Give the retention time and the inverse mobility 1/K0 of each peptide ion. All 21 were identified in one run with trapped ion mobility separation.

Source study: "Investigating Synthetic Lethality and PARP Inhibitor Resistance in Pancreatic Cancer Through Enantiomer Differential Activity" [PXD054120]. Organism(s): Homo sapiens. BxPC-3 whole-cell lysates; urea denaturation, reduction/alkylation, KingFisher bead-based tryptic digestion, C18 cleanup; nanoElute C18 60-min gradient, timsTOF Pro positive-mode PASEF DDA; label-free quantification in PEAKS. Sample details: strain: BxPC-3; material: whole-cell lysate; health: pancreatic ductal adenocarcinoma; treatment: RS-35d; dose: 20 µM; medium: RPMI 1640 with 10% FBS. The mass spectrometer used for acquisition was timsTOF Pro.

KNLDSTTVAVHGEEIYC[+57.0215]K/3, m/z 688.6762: 23.6 min, 1/K0 0.960
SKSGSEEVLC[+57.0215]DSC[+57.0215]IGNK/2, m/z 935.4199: 21.1 min, 1/K0 1.102
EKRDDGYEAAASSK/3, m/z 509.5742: 7.6 min, 1/K0 0.800
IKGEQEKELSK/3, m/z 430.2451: 10.5 min, 1/K0 0.747
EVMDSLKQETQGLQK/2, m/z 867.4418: 29.2 min, 1/K0 1.140
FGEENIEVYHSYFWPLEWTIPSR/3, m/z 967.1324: 57.8 min, 1/K0 1.042
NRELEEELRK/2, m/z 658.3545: 15.0 min, 1/K0 0.943
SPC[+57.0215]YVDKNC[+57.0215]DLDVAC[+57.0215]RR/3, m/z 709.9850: 21.7 min, 1/K0 0.936
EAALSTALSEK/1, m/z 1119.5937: 25.0 min, 1/K0 1.219
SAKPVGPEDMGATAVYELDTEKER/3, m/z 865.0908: 32.9 min, 1/K0 1.141
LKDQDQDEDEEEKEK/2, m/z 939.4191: 7.6 min, 1/K0 1.086
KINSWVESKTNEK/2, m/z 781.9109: 19.6 min, 1/K0 1.033
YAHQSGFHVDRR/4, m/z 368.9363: 12.0 min, 1/K0 0.741
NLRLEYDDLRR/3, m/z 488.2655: 25.0 min, 1/K0 0.789
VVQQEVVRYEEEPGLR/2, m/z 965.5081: 27.5 min, 1/K0 1.203
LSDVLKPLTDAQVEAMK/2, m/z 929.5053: 38.0 min, 1/K0 1.178
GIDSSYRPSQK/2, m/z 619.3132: 14.7 min, 1/K0 0.931
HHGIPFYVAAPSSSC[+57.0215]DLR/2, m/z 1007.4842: 30.6 min, 1/K0 1.176
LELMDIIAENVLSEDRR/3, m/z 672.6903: 54.2 min, 1/K0 0.937
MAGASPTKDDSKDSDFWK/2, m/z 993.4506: 22.4 min, 1/K0 1.141
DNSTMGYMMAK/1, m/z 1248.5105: 28.2 min, 1/K0 1.236